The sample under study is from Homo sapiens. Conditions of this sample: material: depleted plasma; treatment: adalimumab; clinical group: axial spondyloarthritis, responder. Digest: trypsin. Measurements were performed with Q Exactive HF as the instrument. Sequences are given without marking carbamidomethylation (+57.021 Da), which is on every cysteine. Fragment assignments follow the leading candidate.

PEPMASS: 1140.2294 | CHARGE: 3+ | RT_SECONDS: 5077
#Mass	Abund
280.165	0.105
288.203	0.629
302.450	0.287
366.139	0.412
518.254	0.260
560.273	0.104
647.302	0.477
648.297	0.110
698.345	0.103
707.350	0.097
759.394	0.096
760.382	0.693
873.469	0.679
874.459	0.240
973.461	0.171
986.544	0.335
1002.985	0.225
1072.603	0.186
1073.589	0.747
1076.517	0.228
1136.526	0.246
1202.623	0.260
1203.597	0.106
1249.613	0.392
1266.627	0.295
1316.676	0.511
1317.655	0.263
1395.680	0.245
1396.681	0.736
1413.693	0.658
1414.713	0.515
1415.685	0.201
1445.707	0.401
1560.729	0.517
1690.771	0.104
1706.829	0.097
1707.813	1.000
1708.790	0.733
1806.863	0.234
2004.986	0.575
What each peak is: 288.203 [y2 +IR] | 518.254 [y4 +DN[Deamidated]] | 647.302 [y5 +E] | 760.382 [y6 +L] | 873.469 [y7 +L] | 986.544 [y8 +L] | 1073.589 [y9 +S] | 1202.623 [y10 +E] | 1316.676 [y11 +N] | 1445.707 [y12 +E] | 1560.729 [y13 +D] | 1707.813 [y14 +F] | 1806.863 [y15 +V] | 2004.986 [y17 +PT] | 1002.985 [y17(2+)] | 1076.517 [y18(2+) +F] | 1266.627 [b10] | 1413.693 [b11 +F] | 707.350 [b11(2+)] | 1690.771 [y14-NH3] | 973.461 [b8-NH3] | 1136.526 [b9-NH3] | 1249.613 [b10-NH3] | 1395.680 [b11-H2O] | 1396.681 [b11-NH3] | 698.345 [b11-H2O(2+)] | 560.273 [internal-PTVFD]
Putative IDs: {"QKDVDKEFYLFPTVFDENESLLLEDN[Deamidated]IR as its M+1 isotope": 0.90}
Modifications: deamidation on N26 | Elemental formula: C155H233N35O52 | Share of listed intensity explained: 77% | Protein match: Ceruloplasmin (CP, P00450) | Species: Homo sapiens | Observed mass: 3417.666 Da (M+1 peak) | Order not fixed by the main ion series: Q1-L10, P12-T13, D25-N26, I27-R28